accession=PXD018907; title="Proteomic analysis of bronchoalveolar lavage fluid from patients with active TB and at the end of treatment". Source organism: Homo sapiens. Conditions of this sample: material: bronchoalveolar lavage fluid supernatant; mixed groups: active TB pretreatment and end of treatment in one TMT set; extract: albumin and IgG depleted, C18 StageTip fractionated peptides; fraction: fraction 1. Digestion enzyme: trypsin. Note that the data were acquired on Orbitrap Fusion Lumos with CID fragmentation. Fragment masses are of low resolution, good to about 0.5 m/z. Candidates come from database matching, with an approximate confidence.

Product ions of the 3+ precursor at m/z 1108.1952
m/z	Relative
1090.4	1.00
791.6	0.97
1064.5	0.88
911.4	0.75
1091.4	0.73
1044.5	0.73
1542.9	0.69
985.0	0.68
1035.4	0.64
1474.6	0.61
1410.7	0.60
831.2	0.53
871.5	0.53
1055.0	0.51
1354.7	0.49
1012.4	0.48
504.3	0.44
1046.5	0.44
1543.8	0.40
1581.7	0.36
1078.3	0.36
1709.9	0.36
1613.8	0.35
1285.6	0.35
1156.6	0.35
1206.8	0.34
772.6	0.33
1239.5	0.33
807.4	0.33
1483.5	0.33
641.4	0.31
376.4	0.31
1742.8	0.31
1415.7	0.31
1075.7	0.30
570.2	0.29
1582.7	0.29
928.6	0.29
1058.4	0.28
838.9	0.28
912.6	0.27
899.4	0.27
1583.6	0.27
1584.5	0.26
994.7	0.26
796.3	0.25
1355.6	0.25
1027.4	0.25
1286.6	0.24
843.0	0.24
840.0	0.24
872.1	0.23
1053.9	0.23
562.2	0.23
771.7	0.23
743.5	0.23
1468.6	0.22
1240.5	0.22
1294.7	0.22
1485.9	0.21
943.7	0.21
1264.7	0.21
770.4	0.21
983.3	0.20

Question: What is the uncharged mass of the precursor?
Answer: 3321.564 Da, which is the difference m/z − 1.00728 multiplied by 3.

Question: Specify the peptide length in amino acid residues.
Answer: The peptide has 27 residues.

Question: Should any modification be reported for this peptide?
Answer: Yes, specifically a TMT 6/10/11-plex tag on the N-terminus and a TMT 6/10/11-plex tag on K27.

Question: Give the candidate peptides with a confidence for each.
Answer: [TMT6plex]-EGPGPEDTVQDNLGAAGAEEEQEEHQK[TMT6plex]
Assignment confidence: almost certain, 99%

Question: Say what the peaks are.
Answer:
- 376.4: y1+ +K[TMT6plex]
- 504.3: y2+ +Q
- 641.4: y3+ +H
- 770.4: y4+ +E
- 899.4: y5+ +E
- 1027.4: y6+ +Q
- 1156.6: y7+ +E
- 1285.6: y8+ +E
- 1485.9: y10+ +AE
- 743.5: y10++
- 1542.9: y11+ +G
- 1613.8: y12+ +A
- 807.4: y12++
- 843.0: y13++ +A
- 871.5: y14++ +G
- 985.0: y16++ +NL
- 1206.8: y20++
- 570.2: b4+
- 796.3: b6+ +PE
- 911.4: b7+ +D
- 1012.4: b8+ +T
- 1239.5: b10+ +VQ
- 1354.7: b11+ +D
- 1468.6: b12+ +N
- 1581.7: b13+ +L
- 791.6: b13++
- 1709.9: b15+ +GA
- 1474.6: b26++
- 912.6: b7+ 13C
- 1240.5: b10+ 13C
- 1286.6: y8+ 13C
- 1355.6: b11+ 13C
- 1543.8: y11+ 13C
- 1582.7: b13+ 13C

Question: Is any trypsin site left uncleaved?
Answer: No missed sites.